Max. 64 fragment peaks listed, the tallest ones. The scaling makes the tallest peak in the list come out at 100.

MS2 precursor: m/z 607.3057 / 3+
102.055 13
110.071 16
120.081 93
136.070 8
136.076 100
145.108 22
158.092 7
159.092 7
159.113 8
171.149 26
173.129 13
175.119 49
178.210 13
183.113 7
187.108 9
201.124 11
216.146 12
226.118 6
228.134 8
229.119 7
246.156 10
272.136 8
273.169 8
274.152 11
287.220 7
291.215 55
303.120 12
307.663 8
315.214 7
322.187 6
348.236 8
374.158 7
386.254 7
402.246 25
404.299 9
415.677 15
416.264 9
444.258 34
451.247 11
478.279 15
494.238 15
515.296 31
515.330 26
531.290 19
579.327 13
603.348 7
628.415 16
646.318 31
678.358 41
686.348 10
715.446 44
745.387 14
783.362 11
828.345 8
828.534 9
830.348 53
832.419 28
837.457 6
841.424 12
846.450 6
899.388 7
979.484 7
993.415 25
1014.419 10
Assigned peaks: [(175.119, "y1 +R"), (531.290, "y4 +NLE"), (646.318, "y5 +D"), (745.387, "y6 +V"), (832.419, "y7 +S"), (979.484, "y8 +F"), (273.169, "b1 +(itraq4)-Q"), (386.254, "b2 +I"), (515.296, "b3 +E"), (678.358, "b4 +Y"), (841.424, "b5 +Y"), (158.092, "y1-NH3"), (102.055, "imm E"), (120.081, "imm F"), (136.076, "imm Y"), (145.108, "tag ion")]
Proposed sequence: (itraq4)-QIEYYFSVDNLER
Conf.: confident
Error: +2.3 ppm
Matched intensity: 42%
Bond coverage: 10 of 12
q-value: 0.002
Neutral mass: 1818.895 Da

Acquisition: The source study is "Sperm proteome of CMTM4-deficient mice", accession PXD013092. The sample analysed here came from Mus musculus. Sample conditions: material: sperm; itraq mix: Cmtm4 knockout and wild type. The sample was digested using trypsin. The experiment used Q Exactive as its mass spectrometer.